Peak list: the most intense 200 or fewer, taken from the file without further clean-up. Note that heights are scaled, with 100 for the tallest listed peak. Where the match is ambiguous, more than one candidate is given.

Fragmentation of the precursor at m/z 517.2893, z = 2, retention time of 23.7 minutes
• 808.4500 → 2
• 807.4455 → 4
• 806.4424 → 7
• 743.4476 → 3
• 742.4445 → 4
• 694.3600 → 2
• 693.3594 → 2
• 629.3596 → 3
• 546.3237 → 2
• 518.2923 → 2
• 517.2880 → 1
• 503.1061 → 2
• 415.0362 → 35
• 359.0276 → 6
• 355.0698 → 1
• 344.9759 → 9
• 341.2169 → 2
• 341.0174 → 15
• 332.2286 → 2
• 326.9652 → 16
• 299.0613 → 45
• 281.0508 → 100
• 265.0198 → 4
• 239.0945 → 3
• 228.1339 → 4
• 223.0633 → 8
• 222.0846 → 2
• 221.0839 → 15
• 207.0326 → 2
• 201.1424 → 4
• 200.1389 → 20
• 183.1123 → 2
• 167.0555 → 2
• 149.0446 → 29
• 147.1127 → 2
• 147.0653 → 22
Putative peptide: NILM[Oxidation]VDGKK, 0.90
Formula: C44H80N12O14S | Cleavages seen: 5 of 8 | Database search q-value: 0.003 | Protein: Small ribosomal subunit protein uS7 (rpsG, P66607) | Neutral mass: 1032.564 Da | Peptide ends: one end was not made by the enzyme | Residues the ladder does not order: N1-I2, V5-D6, G7-K8
Peak annotations: 200.1389: a2+ | 806.4424: y7+ | 742.4445: y7-CH4SO+ | 228.1339: b2+ | 807.4455: y7+ 13C | 201.1424: a2+ 13C | 629.3596: y6-CH4SO+ | 743.4476: y7-CH4SO+ 13C | 693.3594: y6+ | 332.2286: y3+ | 808.4500: y7+ 13C2 | 546.3237: y5+ | 341.2169: b3+ | 694.3600: y6+ 13C | 147.1127: y1+ | 517.2880: parent++

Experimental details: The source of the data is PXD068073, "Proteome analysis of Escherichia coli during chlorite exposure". Sample origin: Escherichia coli. Digestion enzyme: trypsin. Source instrument: Orbitrap Astral.